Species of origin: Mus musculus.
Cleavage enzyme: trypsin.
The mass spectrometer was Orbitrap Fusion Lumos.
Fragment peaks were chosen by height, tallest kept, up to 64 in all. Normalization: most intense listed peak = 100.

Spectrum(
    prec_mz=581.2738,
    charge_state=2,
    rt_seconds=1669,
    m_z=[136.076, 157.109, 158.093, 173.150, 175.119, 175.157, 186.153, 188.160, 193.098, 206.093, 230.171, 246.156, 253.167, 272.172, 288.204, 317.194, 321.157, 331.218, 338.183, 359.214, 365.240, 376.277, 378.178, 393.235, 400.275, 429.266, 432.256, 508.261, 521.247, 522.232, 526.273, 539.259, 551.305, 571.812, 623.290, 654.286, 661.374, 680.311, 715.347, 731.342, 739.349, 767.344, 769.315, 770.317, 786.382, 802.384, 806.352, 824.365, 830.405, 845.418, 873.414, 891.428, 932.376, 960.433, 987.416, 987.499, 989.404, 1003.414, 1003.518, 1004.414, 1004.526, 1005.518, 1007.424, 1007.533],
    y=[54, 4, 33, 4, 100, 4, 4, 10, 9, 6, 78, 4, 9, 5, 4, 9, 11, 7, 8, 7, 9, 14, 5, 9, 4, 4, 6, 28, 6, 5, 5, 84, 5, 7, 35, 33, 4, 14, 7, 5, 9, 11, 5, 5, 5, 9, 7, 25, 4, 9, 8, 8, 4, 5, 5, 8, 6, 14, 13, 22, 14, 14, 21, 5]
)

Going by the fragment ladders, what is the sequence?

Precursor m/z 581.2738, charge 2+, neutral mass 1160.533 Da.

The y ladder begins at 19.018 (water plus a proton) and is read from the C-terminus:
y1 175.119: +156.101 = R
y2 338.183: +163.064 = Y
y ion 539.259: +201.076 = a gap that could be N + S
y ion 654.286: +115.027 = a mass that would fit D
y ion 769.315: +115.029 = D
From the end of the y ladder to the whole peptide (MH+): 392.23 = Y with the terminal +229.16

We read the b series from the N-terminus, starting from a proton (1.007):
b1 393.235: +392.228 = Y with the terminal +229.16
b2 508.261: +115.026 = D
b3 623.290: +115.029 = a mass that would fit D
b4 680.311: +57.021 = G
b5 767.344: +87.033 = S
b6 824.365: +57.021 = G
The whole peptide (MH+ - H2O) lies 319.16 above the last b ion, matching a gap that could be R + Y

Combined: [+229.1629]-YD[gap 115.029]GSGYR. These steps give only the mass of each gap.

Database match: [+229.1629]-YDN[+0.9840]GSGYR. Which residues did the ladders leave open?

115.029 Da is N[+0.9840], whose residues add up to 115.027.
The whole peptide comes to 1160.530 Da, against 1160.533 measured.

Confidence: 99%
Annotated peaks:
- 136.076: imm Y
- 157.109: y(1)-H2O
- 158.093: y(1)-NH3
- 175.119: y(1)
- 230.171: intact tag
- 321.157: y(2)-NH3
- 338.183: y(2)
- 365.240: a(1)
- 378.178: y(3)-NH3
- 393.235: b(1)
- 508.261: b(2)
- 521.247: y(5)-H2O
- 522.232: y(5)-NH3
- 539.259: y(5)
- 623.290: b(3)
- 654.286: y(6)
- 680.311: b(4)
- 739.349: a(5)
- 767.344: b(5)
- 769.315: y(7)
- 806.352: b(6)-H2O
- 824.365: b(6)